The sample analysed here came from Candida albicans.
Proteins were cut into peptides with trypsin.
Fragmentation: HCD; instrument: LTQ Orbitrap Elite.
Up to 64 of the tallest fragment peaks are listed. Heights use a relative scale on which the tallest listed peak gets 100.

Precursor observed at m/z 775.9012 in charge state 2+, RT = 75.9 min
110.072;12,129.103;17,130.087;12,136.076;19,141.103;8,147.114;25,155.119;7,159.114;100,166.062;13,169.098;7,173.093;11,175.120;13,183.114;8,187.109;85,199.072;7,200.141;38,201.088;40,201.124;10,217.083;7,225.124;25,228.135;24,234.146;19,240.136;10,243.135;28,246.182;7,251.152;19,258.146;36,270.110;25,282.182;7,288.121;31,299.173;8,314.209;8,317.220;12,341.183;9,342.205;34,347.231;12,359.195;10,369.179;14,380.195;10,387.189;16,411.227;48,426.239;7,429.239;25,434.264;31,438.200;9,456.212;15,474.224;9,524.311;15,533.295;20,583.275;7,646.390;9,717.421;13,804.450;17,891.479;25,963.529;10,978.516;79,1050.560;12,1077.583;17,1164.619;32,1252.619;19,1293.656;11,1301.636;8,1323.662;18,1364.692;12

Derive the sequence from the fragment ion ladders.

The neutral mass is 1549.788 Da for the 2+ precursor at m/z 775.9012.

We read the y series from the C-terminus, starting from water plus a proton (19.018):
y1 147.114: +128.096 = K
y2 246.182: +99.068 = V
y3 317.220: +71.038 = A
y5 533.295: +216.075 = possibly D + T, or E + S
y7 717.421: +184.126 = possibly A + L/I
y8 804.450: +87.029 = S
y9 891.479: +87.029 = S
y10 978.516: +87.037 = S
y11 1077.583: +99.067 = V
y12 1164.619: +87.036 = S
y13 1293.656: +129.037 = E
y14 1364.692: +71.036 = A
Interval from the last y ion to the full peptide (MH+): 186.10 = possibly S + V

Start at 1.007 (a proton) and follow the b series from the N-terminus:
b2 187.109: +186.102 = possibly S + V
b3 258.146: +71.037 = A
b4 387.189: +129.043 = E
b5 474.224: +87.035 = S

These singly charged ions give only part of the sequence: [186.102]AESVSSS[184.126][216.075]AVK.

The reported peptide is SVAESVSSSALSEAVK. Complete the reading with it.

SV accounts for the 186.102 gap (calc. 186.100).
AL accounts for the 184.126 gap (calc. 184.121).
SE accounts for the 216.075 gap (calc. 216.075).
Its calculated mass is 1549.784 Da, and the precursor gives 1549.788.

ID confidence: 0.99
Annotation:
- a2, 159.114
- b2, 187.109
- y10, 978.516
- int AE, 201.088
- b3, 258.146
- y12, 1164.619
- int AES, 288.121
- int AES-18, 270.110
- y9, 891.479
- y4-17, 429.239
- y1, 147.114
- y5, 533.295
- y11, 1077.583
- y8, 804.450
- y1-18, 129.103
- b4, 387.189
- b5-18, 456.212
- b4-18, 369.179
- y7, 717.421
- y14, 1364.692
- y1-17, 130.087
- y3, 317.220
- int AE-28, 173.093
- y13, 1293.656
- b3-18, 240.136
- int LS, 201.124
- a4, 359.195
- b5, 474.224
- int LS-18, 183.114
- y2, 246.182
- int ES-18, 199.072
- int ES, 217.083
- b2-18, 169.098